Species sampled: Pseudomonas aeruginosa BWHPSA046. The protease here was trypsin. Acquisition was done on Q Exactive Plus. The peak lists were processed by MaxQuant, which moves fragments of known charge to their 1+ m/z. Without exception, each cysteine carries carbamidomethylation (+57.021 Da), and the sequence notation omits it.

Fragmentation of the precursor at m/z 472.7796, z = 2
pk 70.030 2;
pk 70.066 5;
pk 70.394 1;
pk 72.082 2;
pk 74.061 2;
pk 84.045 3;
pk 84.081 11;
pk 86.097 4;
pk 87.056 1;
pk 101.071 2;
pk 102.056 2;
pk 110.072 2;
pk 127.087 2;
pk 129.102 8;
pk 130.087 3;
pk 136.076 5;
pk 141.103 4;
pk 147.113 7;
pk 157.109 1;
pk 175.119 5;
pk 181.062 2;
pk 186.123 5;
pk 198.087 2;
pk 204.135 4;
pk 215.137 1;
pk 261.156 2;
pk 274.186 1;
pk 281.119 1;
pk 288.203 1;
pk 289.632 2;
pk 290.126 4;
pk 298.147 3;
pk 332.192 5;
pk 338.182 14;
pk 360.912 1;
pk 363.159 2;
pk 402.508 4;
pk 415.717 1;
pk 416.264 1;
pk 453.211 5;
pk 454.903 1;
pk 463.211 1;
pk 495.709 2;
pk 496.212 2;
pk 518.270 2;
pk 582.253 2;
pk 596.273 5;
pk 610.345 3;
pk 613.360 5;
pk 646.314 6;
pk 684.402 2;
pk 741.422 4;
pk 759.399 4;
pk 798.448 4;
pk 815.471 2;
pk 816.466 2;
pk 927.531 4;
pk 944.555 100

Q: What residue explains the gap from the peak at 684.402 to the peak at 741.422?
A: The step is 57.020; glycine (G) has residue mass 57.021 and matches it.

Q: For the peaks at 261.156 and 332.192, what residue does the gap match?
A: Peak-to-peak difference 71.036; matches alanine (A), residue mass 71.037.

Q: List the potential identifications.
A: RLLTEAGGK
How sure: 99%

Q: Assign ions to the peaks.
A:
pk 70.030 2 unassigned;
pk 70.066 5 unassigned;
pk 70.394 1 unassigned;
pk 72.082 2 unassigned;
pk 74.061 2 T immonium;
pk 84.045 3 E-H2O immonium;
pk 84.081 11 K-NH3 immonium;
pk 86.097 4 L/I immonium;
pk 87.056 1 unassigned;
pk 101.071 2 unassigned;
pk 102.056 2 E immonium;
pk 110.072 2 unassigned;
pk 127.087 2 unassigned;
pk 129.102 8 y1-H2O;
pk 130.087 3 y1-NH3;
pk 136.076 5 unassigned;
pk 141.103 4 unassigned;
pk 147.113 7 y1;
pk 157.109 1 unassigned;
pk 175.119 5 unassigned;
pk 181.062 2 unassigned;
pk 186.123 5 y2-H2O;
pk 198.087 2 unassigned;
pk 204.135 4 y2;
pk 215.137 1 unassigned;
pk 261.156 2 y3;
pk 274.186 1 unassigned;
pk 281.119 1 unassigned;
pk 288.203 1 unassigned;
pk 289.632 2 unassigned;
pk 290.126 4 unassigned;
pk 298.147 3 unassigned;
pk 332.192 5 y4;
pk 338.182 14 y7^2;
pk 360.912 1 unassigned;
pk 363.159 2 unassigned;
pk 402.508 4 unassigned;
pk 415.717 1 unassigned;
pk 416.264 1 unassigned;
pk 453.211 5 unassigned;
pk 454.903 1 unassigned;
pk 463.211 1 unassigned;
pk 495.709 2 unassigned;
pk 496.212 2 unassigned;
pk 518.270 2 unassigned;
pk 582.253 2 unassigned;
pk 596.273 5 unassigned;
pk 610.345 3 unassigned;
pk 613.360 5 b5;
pk 646.314 6 unassigned;
pk 684.402 2 b6;
pk 741.422 4 b7;
pk 759.399 4 unassigned;
pk 798.448 4 b8;
pk 815.471 2 unassigned;
pk 816.466 2 unassigned;
pk 927.531 4 unassigned;
pk 944.555 100 p

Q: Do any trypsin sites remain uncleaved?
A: 1 skipped, after R1.

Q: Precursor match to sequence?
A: Theoretical m/z = 472.7798, thus error = -0.5 ppm.